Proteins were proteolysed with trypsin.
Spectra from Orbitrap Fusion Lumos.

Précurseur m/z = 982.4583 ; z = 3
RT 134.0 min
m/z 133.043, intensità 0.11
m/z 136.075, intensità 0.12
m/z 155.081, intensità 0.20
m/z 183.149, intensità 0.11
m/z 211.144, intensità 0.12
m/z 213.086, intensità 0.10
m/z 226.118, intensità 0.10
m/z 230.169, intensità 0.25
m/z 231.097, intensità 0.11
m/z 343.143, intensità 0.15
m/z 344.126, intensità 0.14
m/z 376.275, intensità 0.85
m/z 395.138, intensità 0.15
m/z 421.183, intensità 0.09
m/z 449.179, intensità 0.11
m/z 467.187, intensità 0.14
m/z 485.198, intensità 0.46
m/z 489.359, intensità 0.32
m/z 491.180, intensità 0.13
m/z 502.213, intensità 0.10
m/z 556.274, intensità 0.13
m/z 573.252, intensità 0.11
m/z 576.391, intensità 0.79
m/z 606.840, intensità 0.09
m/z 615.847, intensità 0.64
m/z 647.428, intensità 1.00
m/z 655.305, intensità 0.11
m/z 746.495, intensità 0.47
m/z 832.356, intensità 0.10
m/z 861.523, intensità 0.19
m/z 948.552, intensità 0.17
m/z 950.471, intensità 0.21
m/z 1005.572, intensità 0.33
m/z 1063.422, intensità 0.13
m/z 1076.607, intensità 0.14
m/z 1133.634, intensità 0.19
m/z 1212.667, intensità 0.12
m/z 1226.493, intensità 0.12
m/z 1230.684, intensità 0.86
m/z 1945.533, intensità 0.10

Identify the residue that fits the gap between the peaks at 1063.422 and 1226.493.
The peaks are 163.071 apart, matching tyrosine (Y) with residue mass 163.063.

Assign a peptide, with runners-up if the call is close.
1) MTEEPLMC(cam)AYC(cam)VTEPGAGSDVASIK(tmt) (0.99)

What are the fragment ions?
133.04 = imm. C(cam), 136.08 = imm. Y, 155.08 = internal PG, 183.15 = internal PL-CO, 211.14 = internal PL, 213.09 = internal TE-H2O, 226.12 = internal PGA, 230.17 = cleaved tag, 231.10 = internal TE, 344.13 = b3-H2O, 376.28 = y1, 395.14 = internal C(cam)AY, 485.20 = internal PGAGSD, 489.36 = y2, 491.18 = b4, 502.21 = internal PLMC(cam), 573.25 = internal PLMC(cam)A, 576.39 = y3, 606.84 = y11-H2O²⁺, 615.85 = y11²⁺, 647.43 = y4, 746.50 = y5, 832.36 = b7, 861.52 = y6, 948.55 = y7, 1005.57 = y8, 1063.42 = b9, 1076.61 = y9, 1133.63 = y10, 1212.67 = y11-H2O, 1226.49 = b10, 1230.68 = y11

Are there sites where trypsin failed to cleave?
There are none.